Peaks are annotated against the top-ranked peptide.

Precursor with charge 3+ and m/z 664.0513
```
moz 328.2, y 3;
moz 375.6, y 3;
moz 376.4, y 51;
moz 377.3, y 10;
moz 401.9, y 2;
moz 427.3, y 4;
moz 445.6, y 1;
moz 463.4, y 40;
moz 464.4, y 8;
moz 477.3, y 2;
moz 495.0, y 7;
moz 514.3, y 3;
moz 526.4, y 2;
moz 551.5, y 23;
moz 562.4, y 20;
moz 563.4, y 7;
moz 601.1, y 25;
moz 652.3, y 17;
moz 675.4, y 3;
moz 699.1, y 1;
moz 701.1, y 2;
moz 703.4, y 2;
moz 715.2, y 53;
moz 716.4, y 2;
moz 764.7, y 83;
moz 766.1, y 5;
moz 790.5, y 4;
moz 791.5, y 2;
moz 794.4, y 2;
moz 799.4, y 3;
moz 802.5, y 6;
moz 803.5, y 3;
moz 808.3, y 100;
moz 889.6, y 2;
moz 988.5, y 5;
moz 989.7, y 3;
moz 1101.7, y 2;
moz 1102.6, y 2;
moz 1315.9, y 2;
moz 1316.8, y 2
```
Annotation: y1 = 376.4, y1 13C = 377.3, y2 = 463.4, y2 13C = 464.4, b7 2+ = 495.0, b8 2+ = 551.5, y3 = 562.4, y3 13C = 563.4, b9 2+ = 601.1, b5 = 703.4, b11 2+ = 715.2, b12 2+ = 764.7, y5 = 790.5, y5 13C = 791.5, b6 = 802.5, b6 13C = 803.5, b13 2+ = 808.3, y6 = 889.6, b7 = 988.5, b8 = 1101.7, b8 13C = 1102.6, b10 = 1315.9
Proposed sequence: [+229.1629]-SGSNQVWIVDIVSK[+229.1629]
Est. probability: 0.99
Also possible: none
Elemental formula: C84[13C]8H150N20[15N]2O26
Precursor error: +1.0 ppm
Share of listed intensity explained: 88%
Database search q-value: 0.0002
Protein match: Dipeptidyl-peptidase 4 (PAPYR_119, A0ABQ8UZB7)
Protein's organism: Paratrimastix pyriformis
Observed mass: 1989.132 Da
Order taken from the database: S1-Q5

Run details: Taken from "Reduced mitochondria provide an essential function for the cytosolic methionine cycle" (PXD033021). Organism: Paratrimastix pyriformis. Conditions of this sample: material: cells; tmt channels: differential centrifugation subcellular fractions (LOPIT). Peptides were generated by digestion with trypsin. Fragmentation by CID; spectra measured on Orbitrap Fusion. MS2 resolution: low (0.5 m/z tolerance).